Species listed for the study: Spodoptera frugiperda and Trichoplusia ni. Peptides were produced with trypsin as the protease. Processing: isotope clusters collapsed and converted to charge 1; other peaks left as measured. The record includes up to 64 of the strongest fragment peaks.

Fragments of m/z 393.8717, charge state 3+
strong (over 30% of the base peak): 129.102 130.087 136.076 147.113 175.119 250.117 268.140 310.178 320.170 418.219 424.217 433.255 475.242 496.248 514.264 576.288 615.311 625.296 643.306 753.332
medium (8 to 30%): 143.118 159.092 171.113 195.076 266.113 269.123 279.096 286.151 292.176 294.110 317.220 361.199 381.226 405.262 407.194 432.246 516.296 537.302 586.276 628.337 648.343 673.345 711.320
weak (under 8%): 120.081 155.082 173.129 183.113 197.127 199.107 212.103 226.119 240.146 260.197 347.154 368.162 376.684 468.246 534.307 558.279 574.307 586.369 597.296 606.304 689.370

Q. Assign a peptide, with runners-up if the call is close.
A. ERLDELNYK
Confidence: 99%

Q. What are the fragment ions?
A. y1 = 147.113, y2 = 310.178, y3 = 424.217, y4 = 537.302, b2 = 286.151, b4 = 514.264, b5 = 643.306, y1-H2O = 129.102, y1-NH3 = 130.087, y3-NH3 = 407.194, y5-H2O = 648.343, b2-H2O = 268.140, b2-NH3 = 269.123, b3-H2O = 381.226, b4-H2O = 496.248, b5-H2O = 625.296, a5 = 615.311, imm Y = 136.076

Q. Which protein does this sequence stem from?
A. Large ribosomal subunit protein mL38 (LOC118281674, A0A9R0DKS6, Spodoptera frugiperda), residues 37 to 45 (shared; other genes: 2).

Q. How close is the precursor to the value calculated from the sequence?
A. Calc. m/z 393.8717, error +0.1 ppm.

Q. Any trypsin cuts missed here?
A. The chain stayed uncut after R2, which makes 1.